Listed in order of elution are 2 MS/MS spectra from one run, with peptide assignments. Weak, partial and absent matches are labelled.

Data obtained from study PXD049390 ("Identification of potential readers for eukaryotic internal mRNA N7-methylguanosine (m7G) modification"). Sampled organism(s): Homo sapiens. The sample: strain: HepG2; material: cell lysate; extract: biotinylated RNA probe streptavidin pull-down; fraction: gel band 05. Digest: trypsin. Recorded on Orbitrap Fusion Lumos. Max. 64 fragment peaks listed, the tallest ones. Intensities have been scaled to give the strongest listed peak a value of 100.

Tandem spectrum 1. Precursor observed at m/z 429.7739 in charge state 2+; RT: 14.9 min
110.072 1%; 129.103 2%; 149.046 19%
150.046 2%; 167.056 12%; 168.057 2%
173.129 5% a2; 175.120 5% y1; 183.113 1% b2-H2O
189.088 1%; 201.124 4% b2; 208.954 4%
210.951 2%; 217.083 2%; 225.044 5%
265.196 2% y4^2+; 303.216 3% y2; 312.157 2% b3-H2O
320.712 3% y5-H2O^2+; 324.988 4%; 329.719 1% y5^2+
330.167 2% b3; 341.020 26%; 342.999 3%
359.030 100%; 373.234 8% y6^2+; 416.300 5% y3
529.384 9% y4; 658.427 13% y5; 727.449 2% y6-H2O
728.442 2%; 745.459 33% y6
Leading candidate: ISELIKR
Confidence in the match: high, 90%
Runners-up: none
Chemical formula: C38H71N11O11
Explained intensity: 35%
Observed mass: 857.533 Da

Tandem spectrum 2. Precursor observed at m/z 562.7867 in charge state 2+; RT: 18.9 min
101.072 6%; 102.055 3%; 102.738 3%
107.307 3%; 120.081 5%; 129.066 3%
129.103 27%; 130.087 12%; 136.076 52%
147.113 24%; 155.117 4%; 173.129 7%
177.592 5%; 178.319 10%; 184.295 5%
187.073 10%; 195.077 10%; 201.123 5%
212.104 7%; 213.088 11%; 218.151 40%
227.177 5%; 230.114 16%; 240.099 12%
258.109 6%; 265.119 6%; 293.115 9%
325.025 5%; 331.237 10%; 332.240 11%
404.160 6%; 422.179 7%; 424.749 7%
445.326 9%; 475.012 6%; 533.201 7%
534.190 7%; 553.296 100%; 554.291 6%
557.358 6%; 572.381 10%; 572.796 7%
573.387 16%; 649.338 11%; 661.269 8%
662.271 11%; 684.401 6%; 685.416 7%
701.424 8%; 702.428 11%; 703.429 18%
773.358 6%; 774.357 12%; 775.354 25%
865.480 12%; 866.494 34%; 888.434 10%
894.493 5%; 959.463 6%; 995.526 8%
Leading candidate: none found
Observed mass: 1123.559 Da